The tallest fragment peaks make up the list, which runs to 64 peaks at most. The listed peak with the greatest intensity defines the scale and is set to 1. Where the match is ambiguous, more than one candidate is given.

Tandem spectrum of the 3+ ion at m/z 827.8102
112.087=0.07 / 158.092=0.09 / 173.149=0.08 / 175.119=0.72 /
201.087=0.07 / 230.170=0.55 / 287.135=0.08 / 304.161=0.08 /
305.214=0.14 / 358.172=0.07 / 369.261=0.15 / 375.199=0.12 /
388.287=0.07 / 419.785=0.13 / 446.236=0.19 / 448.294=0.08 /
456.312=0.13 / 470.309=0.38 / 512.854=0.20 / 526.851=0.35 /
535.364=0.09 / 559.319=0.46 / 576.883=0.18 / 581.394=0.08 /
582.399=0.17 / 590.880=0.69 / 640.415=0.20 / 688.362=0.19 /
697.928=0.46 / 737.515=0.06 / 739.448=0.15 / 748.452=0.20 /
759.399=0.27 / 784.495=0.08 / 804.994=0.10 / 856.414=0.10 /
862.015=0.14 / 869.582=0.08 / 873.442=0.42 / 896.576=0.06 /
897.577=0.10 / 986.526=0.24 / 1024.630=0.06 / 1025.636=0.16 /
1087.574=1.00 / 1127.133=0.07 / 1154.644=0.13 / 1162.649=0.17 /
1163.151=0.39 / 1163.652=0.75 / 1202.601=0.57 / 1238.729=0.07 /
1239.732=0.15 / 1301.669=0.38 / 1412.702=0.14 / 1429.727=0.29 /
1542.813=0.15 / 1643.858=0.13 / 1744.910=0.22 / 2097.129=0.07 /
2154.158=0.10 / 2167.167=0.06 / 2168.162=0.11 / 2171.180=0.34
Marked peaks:
y1: 175.12
y2: 304.16
y3: 375.20
y4: 446.24
y5: 559.32
y6: 688.36
y7: 759.40
y8: 873.44
y9: 986.53
y10: 1087.57
y11: 1202.60
y12: 1301.67
y13: 1429.73
y14: 1542.81
y15: 1643.86
y16: 1744.91
b1: 737.52
b1^2+: 369.26
b2^2+: 419.79
b3^2+: 470.31
b4^2+: 526.85
b5^2+: 590.88
b6^2+: 640.42
b7^2+: 697.93
b8^2+: 748.45
b9^2+: 804.99
b10^2+: 862.02
y1-NH3: 158.09
y2-NH3: 287.14
y3-NH3: 358.17
y8-NH3: 856.41
y13-NH3: 1412.70
b8-H2O^2+: 739.45
AE internal: 201.09
R-NH3 immonium: 112.09
cleaved tag: 305.21
Ranking:
  [+304.2071]-K[+304.2071]TTLQVDTLNAELAAER, 99%
PTMs: a TMTpro tag on the N-terminus and a TMTpro tag on K1
Theoretical neutral mass: 2480.4095 Da
Precursor error: -0.3 ppm
Intensity explained: 67%
Backbone bonds with an ion: 16 of 16
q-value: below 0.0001
Protein match: Myosin-10 (MYH10, P35580)
Residues: 1761-1777
Species: Homo sapiens
Neutral mass: 2480.409 Da

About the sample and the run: Organism of origin: Homo sapiens. enzyme=trypsin. Measured on Orbitrap Exploris 480 (HCD).